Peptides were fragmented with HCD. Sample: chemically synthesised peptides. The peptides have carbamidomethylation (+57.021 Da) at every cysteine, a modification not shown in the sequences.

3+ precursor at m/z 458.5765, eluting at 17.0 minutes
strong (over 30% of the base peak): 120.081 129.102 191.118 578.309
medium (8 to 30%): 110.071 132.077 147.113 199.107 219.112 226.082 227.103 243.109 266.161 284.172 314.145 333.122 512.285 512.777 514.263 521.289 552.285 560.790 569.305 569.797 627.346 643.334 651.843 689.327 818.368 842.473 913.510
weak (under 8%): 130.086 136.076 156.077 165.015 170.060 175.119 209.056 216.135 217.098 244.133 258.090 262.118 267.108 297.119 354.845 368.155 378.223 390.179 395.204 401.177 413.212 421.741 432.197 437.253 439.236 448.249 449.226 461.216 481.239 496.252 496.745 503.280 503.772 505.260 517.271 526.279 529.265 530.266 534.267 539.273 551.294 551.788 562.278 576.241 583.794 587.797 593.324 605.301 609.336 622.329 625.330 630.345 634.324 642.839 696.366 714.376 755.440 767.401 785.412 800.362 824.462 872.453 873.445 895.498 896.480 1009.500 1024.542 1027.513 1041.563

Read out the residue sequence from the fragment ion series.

Taking the precursor at m/z 458.5765 with its charge of 3+, we get a neutral mass of 1372.708 Da.

Start at 19.018 (water plus a proton) and follow the y series from the C-terminus:
y1 147.113: +128.095 = K
y2 284.172: +137.059 = H
y3 413.212: +129.040 = E
y4 514.263: +101.051 = T
y5 627.346: +113.083 = L/I
y6 755.440: +128.094 = K
y7 842.473: +87.033 = S
y8 913.510: +71.037 = A
y9 1041.563: +128.053 = Q
End of the y ladder to MH+: 332.15 = unidentified residues

For the b series, read from the N-terminus and start from a proton (1.007):
b2 219.112: +218.105 = maybe A + F; order not shown
b4 461.216: +242.104 = maybe N + Q; order not shown

From b 219.112, y 1041.563 and the neutral mass: 114.05 = N

So far the sequence reads [218.105]NQASKLTEHK, with masses in place of the unread parts. Each L may be isoleucine.

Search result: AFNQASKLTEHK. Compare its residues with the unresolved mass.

The gap of 218.105 is AF, calculated 218.106.
Whole peptide: calculated 1372.710 Da, measured 1372.708.

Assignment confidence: very high, 99%
Peak annotations:
* 120.081 = F immonium
* 191.118 = a2
* 578.309 = y10^2
* 129.102 = y1-18
* 913.510 = y8
* 243.109 = int NQ
* 284.172 = y2
* 569.797 = y10-17^2
* 514.263 = y4
* 651.843 = y11^2
* 842.473 = y7
* 627.346 = y5
* 512.777 = y9-17^2
* 219.112 = b2
* 512.285 = y9-18^2
* 147.113 = y1
* 110.071 = H immonium
* 266.161 = y2-18
* 569.305 = y10-18^2
* 643.334 = y11-17^2
* 314.145 = int NQA
* 521.289 = y9^2
* 130.086 = y1-17
* 755.440 = y6
* 262.118 = int FN
* 609.336 = y5-18
* 461.216 = b4
* 824.462 = y7-18
* 421.741 = y7^2
* 642.839 = y11-18^2
* 895.498 = y8-18
* 496.252 = y4-18
* 448.249 = y8-18^2
* 413.212 = y3
* 390.179 = int FNQ
* 395.204 = y3-18
* 1024.542 = y9-17
* 896.480 = y8-17
* 216.135 = int SK
* 1041.563 = y9
* 481.239 = int LTEH
* 401.177 = int NQAS
* 267.108 = int EH
* 605.301 = b11-18^2
* 368.155 = int TEH
* 378.223 = y6^2